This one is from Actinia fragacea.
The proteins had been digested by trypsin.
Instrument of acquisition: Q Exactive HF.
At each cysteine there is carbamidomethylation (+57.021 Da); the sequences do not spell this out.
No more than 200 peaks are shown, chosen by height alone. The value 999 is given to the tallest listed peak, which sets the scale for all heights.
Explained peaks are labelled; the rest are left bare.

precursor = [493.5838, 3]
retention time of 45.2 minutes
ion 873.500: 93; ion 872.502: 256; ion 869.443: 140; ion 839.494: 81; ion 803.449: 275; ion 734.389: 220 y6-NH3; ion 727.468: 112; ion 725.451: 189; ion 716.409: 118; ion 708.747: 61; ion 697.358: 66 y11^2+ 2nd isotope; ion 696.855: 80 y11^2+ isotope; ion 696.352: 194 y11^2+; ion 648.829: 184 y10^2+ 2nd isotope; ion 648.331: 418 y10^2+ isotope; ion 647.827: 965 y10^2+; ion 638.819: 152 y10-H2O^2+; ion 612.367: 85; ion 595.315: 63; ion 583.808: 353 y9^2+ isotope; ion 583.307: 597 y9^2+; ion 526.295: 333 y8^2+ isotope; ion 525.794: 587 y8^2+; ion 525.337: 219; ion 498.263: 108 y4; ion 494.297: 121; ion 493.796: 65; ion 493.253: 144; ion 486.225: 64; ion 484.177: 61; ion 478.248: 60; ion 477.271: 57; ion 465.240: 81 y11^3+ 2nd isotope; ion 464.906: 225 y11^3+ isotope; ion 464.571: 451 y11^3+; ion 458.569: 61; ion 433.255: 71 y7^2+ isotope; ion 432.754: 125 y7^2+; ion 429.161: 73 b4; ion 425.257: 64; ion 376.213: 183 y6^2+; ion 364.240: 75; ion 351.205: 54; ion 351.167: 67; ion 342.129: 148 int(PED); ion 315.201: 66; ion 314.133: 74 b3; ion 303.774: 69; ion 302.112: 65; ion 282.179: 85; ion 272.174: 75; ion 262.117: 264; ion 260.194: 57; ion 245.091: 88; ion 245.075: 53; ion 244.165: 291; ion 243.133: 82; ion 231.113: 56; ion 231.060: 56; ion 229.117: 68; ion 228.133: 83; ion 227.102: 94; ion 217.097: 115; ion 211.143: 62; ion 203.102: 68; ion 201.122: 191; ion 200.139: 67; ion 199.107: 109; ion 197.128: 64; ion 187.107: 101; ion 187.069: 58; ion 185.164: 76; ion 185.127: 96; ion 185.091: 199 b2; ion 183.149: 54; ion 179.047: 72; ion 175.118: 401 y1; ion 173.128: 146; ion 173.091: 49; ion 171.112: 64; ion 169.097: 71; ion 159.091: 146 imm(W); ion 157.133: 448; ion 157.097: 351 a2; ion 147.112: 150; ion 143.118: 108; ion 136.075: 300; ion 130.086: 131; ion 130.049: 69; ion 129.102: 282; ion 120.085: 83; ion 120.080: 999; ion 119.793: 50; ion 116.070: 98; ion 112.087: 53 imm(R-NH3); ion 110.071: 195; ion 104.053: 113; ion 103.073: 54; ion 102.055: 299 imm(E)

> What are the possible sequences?
1. SPEDWIPRPPER: firm